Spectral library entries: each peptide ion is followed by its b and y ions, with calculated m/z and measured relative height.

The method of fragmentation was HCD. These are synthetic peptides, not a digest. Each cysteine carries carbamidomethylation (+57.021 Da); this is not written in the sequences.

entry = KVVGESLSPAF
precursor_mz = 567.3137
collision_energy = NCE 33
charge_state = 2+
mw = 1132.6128
Ion m/z;height %;ion
166.086;67;y1
228.171;4;b2
237.123;15;y2
300.671;1;b6++
327.239;9;b3
334.176;100;y3
357.213;2;b7++
384.261;1;b4
400.729;7;b8++
421.208;16;y4
449.256;8;b9++
484.774;2;b10++
513.303;12;b5
600.335;11;b6
621.324;1;y6
713.419;17;b7
800.451;63;b8
897.504;1;b9
906.457;1;y9
968.541;26;b10

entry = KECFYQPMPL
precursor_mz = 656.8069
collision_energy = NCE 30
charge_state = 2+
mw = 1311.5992
Ion m/z;height %;ion
132.102;3;y1
229.155;100;y2
258.145;1;b2
360.195;1;y3
364.657;2;b5++
418.175;1;b3
428.687;8;b6++
457.248;2;y4
477.213;4;b7++
565.244;4;b4
585.307;1;y5
728.307;6;b5
856.366;22;b6
953.419;1;b7
1084.459;26;b8

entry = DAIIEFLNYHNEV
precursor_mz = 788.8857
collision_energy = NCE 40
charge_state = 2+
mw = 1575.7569
Ion m/z;height %;ion
118.086;2;y1
187.071;67;b2
300.155;100;b3
361.172;7;y3
413.239;10;b4
498.231;57;y4
542.282;5;b5
639.312;3;y10++
661.294;11;y5
689.350;2;b6
775.337;9;y6
888.421;7;y7
1035.489;6;y8
1164.532;4;y9
1277.616;2;y10

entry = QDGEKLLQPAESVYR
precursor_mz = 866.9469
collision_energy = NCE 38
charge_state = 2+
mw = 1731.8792
Ion m/z;height %;ion
175.119;21;y1
244.093;7;b2
301.114;5;b3
338.182;5;y2
430.157;7;b4
437.251;3;y3
524.283;23;y4
558.252;2;b5
652.372;2;y11++
653.325;10;y5
671.336;4;b6
724.362;4;y6
784.420;5;b7
821.415;100;y7
949.474;34;y8
1062.558;59;y9
1175.642;37;y10
1303.737;9;y11
1432.779;2;y12
1489.801;4;y13

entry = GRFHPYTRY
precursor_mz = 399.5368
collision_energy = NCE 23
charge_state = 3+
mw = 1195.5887
Ion m/z;height %;ion
182.081;1;y1
214.130;1;b2
249.632;11;b4++
298.159;1;b5++
338.182;1;y2
350.177;100;y5++
361.198;1;b3
379.690;1;b6++
439.230;9;y3
492.240;1;y7++
498.257;61;b4
602.293;13;y4
699.346;16;y5

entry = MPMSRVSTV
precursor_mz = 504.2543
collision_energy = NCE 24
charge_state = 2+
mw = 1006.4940
Ion m/z;height %;ion
118.086;2;y1
219.134;3;y2
229.101;6;b2
306.166;1;y3
360.141;3;b3
390.208;3;y7++
395.191;1;b7++
405.234;1;y4
438.734;100;y8++
445.715;6;b8++
447.173;1;b4
561.336;2;y5
603.274;1;b5
648.367;11;y6
702.343;2;b6
779.408;28;y7
789.375;5;b7
876.461;55;y8
890.422;4;b8